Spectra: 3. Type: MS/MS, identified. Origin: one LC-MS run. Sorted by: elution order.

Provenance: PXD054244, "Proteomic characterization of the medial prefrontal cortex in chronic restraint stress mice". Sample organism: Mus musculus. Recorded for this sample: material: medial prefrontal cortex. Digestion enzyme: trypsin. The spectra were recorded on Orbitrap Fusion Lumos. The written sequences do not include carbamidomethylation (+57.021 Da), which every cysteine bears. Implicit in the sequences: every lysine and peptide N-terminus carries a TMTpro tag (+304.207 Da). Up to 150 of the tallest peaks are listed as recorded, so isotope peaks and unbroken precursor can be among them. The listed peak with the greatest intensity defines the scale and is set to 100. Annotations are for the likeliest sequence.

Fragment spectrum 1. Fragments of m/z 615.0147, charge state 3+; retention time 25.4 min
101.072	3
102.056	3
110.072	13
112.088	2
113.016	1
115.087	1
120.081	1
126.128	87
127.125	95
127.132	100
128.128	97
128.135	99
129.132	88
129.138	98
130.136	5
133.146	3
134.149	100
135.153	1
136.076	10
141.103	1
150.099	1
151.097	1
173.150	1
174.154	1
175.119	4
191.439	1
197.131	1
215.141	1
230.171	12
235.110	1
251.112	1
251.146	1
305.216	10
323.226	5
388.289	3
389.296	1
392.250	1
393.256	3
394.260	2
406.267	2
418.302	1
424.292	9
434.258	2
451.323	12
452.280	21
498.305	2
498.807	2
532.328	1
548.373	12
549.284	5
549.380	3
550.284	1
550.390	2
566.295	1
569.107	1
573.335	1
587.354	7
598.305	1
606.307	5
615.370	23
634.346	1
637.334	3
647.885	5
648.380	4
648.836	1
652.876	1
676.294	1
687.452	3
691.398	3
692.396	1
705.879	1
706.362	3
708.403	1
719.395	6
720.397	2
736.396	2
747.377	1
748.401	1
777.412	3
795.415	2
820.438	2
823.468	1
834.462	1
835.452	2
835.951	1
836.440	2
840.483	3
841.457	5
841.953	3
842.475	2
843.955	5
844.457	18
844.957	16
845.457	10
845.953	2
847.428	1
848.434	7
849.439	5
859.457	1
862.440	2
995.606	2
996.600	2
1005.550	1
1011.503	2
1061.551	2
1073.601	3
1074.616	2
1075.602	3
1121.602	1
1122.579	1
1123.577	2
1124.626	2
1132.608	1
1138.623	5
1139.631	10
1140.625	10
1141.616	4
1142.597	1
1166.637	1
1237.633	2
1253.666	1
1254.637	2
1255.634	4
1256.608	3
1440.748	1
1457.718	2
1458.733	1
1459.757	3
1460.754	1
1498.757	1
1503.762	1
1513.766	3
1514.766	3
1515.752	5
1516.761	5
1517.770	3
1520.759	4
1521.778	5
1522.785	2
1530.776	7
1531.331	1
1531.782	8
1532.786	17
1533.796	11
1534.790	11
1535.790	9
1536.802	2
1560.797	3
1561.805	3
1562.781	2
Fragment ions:
  451.323 y1 +K
  995.606 y6
  498.305 y6++
  1124.626 y7 +E
  1253.666 y8 +E
  434.258 b1 +E
  719.395 b3 +RE
  848.434 b4 +E
  573.335 b2-NH3
  406.267 a1
  691.398 a3
  102.056 E immonium
  112.088 R-NH3 immonium
  305.216 intact tag
  126.128 reporter ion
  127.125 reporter ion
  127.132 reporter ion
  128.128 reporter ion
  128.135 reporter ion
  129.132 reporter ion
  129.138 reporter ion
  130.136 reporter ion
  133.146 reporter ion
  134.149 reporter ion
  135.153 reporter ion
  692.396 a3 isotope
  720.397 b3 isotope
  849.439 b4 isotope
Suggested sequence: EREEALCSLK, probability 0.85 or other, probability 0.15
PTMs: only the fixed ones
Intensity explained: 64%
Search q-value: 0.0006
Precursor neutral mass: 1842.022 Da
Order not fixed by the main ion series: A5-L9

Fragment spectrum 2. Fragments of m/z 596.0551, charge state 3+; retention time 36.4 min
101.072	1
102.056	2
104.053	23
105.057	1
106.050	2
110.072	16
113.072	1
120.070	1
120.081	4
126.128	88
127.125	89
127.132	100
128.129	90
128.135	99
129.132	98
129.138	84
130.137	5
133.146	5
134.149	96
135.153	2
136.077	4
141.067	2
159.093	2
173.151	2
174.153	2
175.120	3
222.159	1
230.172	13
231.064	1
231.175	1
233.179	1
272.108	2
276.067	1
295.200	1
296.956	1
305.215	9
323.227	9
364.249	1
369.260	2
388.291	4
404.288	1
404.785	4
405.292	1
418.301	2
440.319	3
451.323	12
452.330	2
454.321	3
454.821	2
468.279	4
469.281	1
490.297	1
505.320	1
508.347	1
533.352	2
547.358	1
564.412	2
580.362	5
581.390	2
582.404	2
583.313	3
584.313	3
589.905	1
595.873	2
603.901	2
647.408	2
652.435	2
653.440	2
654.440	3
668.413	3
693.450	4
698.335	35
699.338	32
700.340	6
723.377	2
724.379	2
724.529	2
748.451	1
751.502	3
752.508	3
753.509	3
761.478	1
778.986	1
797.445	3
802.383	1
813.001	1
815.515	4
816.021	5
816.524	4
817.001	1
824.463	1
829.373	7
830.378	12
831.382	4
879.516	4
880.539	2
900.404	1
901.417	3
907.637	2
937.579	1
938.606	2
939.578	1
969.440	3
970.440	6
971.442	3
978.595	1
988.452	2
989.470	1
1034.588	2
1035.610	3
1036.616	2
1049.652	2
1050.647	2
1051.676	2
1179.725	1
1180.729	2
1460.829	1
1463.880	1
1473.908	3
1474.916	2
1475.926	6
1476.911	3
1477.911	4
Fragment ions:
  451.323 y1 +K
  580.362 y2 +E
  693.450 y3 +L
  879.516 y4 +W
  978.595 y5 +V
  1049.652 y6 +A
  369.260 b1++ +K
  404.785 b2++ +A
  907.637 b3 +V
  454.321 b3++
  547.358 b4++ +W
  603.901 b5++ +L
  668.413 b6++ +E
  102.056 E immonium
  159.093 W immonium
  305.215 intact tag
  126.128 reporter ion
  127.125 reporter ion
  127.132 reporter ion
  128.129 reporter ion
  128.135 reporter ion
  129.132 reporter ion
  129.138 reporter ion
  130.137 reporter ion
  133.146 reporter ion
  134.149 reporter ion
  135.153 reporter ion
  452.330 y1 isotope
  454.821 b3++ isotope
  1050.647 y6 isotope
Suggested sequence: KAVWLEK, probability 0.90
PTMs: only the fixed ones
Intensity explained: 71%
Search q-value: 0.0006
Precursor neutral mass: 1785.143 Da
Order not fixed by the main ion series: none

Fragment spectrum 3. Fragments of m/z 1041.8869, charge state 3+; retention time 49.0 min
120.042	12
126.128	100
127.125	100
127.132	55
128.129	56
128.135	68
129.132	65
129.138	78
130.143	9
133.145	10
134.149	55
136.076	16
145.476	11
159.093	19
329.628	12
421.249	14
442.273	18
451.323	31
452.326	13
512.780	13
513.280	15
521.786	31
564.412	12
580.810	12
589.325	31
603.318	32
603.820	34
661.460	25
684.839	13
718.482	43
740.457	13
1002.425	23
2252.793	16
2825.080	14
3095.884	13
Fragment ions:
  451.323 y1 +K
  564.412 y2 +L
  661.460 y3 +P
  718.482 y4 +G
  442.273 b1 +H
  421.249 b5++
  521.786 b7++ +SN
  603.318 b8++ +Y
  512.780 b7-H2O++
  136.076 Y immonium
  159.093 W immonium
  126.128 reporter ion
  127.125 reporter ion
  127.132 reporter ion
  128.129 reporter ion
  128.135 reporter ion
  129.132 reporter ion
  129.138 reporter ion
  130.143 reporter ion
  133.145 reporter ion
  134.149 reporter ion
  452.326 y1 isotope
  513.280 b7-H2O++ isotope
  603.820 b8++ isotope
Suggested sequence: HLGQTSNYYWIDPDGSGPLGPLK, probability 0.90
PTMs: only the fixed ones
Intensity explained: 84%
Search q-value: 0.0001
Precursor neutral mass: 3122.639 Da
Order not fixed by the main ion series: L2-T5, S6-N7, Y9-L19